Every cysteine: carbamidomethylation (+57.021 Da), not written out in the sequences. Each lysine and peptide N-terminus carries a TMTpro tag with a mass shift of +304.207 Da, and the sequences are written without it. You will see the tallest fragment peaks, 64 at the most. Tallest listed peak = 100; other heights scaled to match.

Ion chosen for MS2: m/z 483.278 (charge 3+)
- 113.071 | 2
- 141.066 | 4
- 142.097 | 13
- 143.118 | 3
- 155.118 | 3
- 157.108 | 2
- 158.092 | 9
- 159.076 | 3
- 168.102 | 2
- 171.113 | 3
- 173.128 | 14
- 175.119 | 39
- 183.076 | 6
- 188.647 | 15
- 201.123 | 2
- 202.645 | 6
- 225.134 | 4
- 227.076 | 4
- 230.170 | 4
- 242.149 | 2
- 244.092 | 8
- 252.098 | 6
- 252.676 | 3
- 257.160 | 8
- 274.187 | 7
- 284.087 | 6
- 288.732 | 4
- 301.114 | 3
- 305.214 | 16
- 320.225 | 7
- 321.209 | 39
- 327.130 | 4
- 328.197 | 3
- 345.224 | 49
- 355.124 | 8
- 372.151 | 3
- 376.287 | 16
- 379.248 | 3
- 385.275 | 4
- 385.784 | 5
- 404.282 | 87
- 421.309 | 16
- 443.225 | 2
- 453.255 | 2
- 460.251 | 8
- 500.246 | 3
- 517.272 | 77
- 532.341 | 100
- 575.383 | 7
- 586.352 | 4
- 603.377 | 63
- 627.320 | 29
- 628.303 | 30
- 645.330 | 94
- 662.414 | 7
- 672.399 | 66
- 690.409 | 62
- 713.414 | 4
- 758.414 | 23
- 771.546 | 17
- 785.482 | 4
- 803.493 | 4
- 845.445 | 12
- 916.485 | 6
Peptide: VQASIQGDAVR - very high, 99%
Modified residues: only the fixed ones | Elemental formula: C55[13C]7H107N17[15N]2O20 | Matched intensity: 83% | Bond coverage: 10 of 10 | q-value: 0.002 | Order taken from the database: none
Fragment ions: int. AS-H2O = 141.066, int. AV-CO = 143.118, y1-H2O = 157.108, y1-NH3 = 158.092, int. AS = 159.076, int. AV = 171.113, int. SI-CO = 173.128, y1 = 175.119, int. SI = 201.123, int. IQ = 242.149, int. GDA = 244.092, y2-NH3 = 257.160, y2 = 274.187, int. QGD = 301.114, intact tag = 305.214, y3-NH3 = 328.197, y3 = 345.224, int. QGDA = 372.151, a1 = 376.287, b1 = 404.282, y4-NH3 = 443.225, y4 = 460.251, y5-NH3 = 500.246, y5 = 517.272, b2 = 532.341, a3 = 575.383, b3-NH3 = 586.352, b3 = 603.377, y6-H2O = 627.320, y6-NH3 = 628.303, y6 = 645.330, a4 = 662.414, b4-H2O = 672.399, b4 = 690.409, y7 = 758.414, b5-H2O = 785.482, b5 = 803.493, y8 = 845.445, y9 = 916.485

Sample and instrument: Cleaved with trypsin. MS used: Orbitrap Exploris 480. Fragments with a clear isotope pattern were recalculated as singly charged ions.